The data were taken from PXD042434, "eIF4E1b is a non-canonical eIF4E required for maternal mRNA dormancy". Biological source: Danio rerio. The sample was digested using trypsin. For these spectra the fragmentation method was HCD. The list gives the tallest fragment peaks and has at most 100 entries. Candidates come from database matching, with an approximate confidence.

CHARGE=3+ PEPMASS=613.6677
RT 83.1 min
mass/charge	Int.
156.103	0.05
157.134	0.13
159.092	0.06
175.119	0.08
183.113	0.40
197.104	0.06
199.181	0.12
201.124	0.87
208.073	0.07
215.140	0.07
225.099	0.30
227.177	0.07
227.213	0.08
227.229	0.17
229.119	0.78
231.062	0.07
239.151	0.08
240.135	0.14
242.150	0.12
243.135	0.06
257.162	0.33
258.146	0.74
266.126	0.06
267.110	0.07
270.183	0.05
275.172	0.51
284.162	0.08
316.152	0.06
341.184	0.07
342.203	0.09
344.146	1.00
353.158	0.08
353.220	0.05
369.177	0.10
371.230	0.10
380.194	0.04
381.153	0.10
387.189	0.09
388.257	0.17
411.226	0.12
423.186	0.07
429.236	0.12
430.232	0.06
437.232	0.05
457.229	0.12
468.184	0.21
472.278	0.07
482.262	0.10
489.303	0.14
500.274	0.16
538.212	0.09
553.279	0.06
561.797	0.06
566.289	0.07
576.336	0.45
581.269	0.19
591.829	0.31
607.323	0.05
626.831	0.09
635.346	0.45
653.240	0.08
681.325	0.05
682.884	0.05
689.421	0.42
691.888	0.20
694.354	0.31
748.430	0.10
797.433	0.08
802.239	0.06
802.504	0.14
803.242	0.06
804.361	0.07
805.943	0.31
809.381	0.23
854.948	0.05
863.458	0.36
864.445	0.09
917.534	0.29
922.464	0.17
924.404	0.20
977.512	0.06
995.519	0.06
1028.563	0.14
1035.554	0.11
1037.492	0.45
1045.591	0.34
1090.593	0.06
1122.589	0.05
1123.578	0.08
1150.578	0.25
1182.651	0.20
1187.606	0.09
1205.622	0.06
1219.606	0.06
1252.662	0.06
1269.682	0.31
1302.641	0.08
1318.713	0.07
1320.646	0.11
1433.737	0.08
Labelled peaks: 275.172 -> y2+ | 388.257 -> y3+ | 489.303 -> y4+ | 576.336 -> y5+ | 689.421 -> y6+ | 802.504 -> y7+ | 917.534 -> y8+ | 1045.591 -> y9+ | 1182.651 -> y10+ | 591.829 -> y10++ | 1269.682 -> y11+ | 635.346 -> y11++ | 691.888 -> y12++ | 748.430 -> y13++ | 805.943 -> y14++ | 863.458 -> y15++ | 229.119 -> b2+ | 344.146 -> b3+ | 457.229 -> b4+ | 922.464 -> b8+ | 1037.492 -> b9+ | 1150.578 -> b10+ | 257.162 -> y2-H2O+ | 258.146 -> y2-NH3+ | 371.230 -> y3-NH3+ | 472.278 -> y4-NH3+ | 1028.563 -> y9-NH3+ | 1252.662 -> y11-NH3+ | 626.831 -> y11-NH3++ | 682.884 -> y12-H2O++ | 797.433 -> y14-NH3++ | 854.948 -> y15-NH3++ | 1433.737 -> b13-H2O+ | 201.124 -> a2+ | 316.152 -> a3+ | 429.236 -> a4+ | 1122.589 -> a10+ | 197.104 -> int. SH-CO | 199.181 -> int. LI-CO | 215.140 -> int. TI | 225.099 -> int. SH | 227.177 -> int. LI | 231.062 -> int. DD | 242.150 -> int. IQ | 266.126 -> int. HQ | 342.203 -> int. DLI | 353.158 -> int. SHQ | 381.153 -> int. HQD | 430.232 -> int. STIQ | 468.184 -> int. SHQD
Best candidate: LDDLISHQDILSTIQK
Confidence: near certain
Explained intensity: 71%
Bonds covered: 14 of 15
Organism: Danio rerio
Neutral mass: 1837.981 Da
Peptide ends: one end was not made by the enzyme